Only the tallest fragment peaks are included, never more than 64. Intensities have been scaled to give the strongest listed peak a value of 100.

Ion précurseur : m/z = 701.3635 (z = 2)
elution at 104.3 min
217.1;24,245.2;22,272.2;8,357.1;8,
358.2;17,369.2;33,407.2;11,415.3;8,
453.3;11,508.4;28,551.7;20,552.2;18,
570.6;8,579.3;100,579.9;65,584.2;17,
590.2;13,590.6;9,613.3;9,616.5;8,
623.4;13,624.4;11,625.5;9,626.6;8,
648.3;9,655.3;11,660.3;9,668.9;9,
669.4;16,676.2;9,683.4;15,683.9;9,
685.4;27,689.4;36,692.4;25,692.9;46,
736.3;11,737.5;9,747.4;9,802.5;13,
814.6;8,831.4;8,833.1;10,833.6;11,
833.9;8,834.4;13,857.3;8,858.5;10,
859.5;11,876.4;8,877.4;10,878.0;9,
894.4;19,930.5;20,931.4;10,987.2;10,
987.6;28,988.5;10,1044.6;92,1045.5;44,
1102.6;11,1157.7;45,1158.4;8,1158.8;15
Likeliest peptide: MIIGGGM(ox)AFTFLK - confident, 99%
Mods: oxidation on M7
Elemental formula: C65H104N14O16S2
Theoretical neutral mass: 1400.7196 Da
Precursor error: -5.1 ppm
Intensity explained: 47%
Bonds covered: 8 of 12
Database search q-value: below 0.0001
Protein match: Phosphoglycerate kinase (AB1Y20_015805, A0AB34K1V0)
Location: 236-248
Neutral mass: 1400.712 Da
Peak annotations:
217.1	a(2)
245.2	b(2)
358.2	b(3)
407.2	y(3)
415.3	b(4)
508.4	y(4)
570.6	y(11)-H2O^2
579.3	y(11)^2
655.3	y(5)
676.2	b(7)
692.4	precursor-H2O^2
747.4	b(8)
876.4	b(9)-H2O
894.4	b(9)
930.5	y(8)
931.4	y(8) iso1
987.6	y(9)
988.5	y(9) iso1
1044.6	y(10)
1045.5	y(10) iso1
1157.7	y(11)

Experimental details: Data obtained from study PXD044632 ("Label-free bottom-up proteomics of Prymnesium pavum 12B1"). The sample was prepared from Prymnesium parvum. Recorded for this sample: strain: 12B1; material: lyophilized cell pellet; extract: tryptic peptides (urea/SDS lysate). Protease for the digest: trypsin. MS instrument: Orbitrap Fusion | fragmentation: CID. Fragment masses are of low resolution, good to about 0.5 m/z.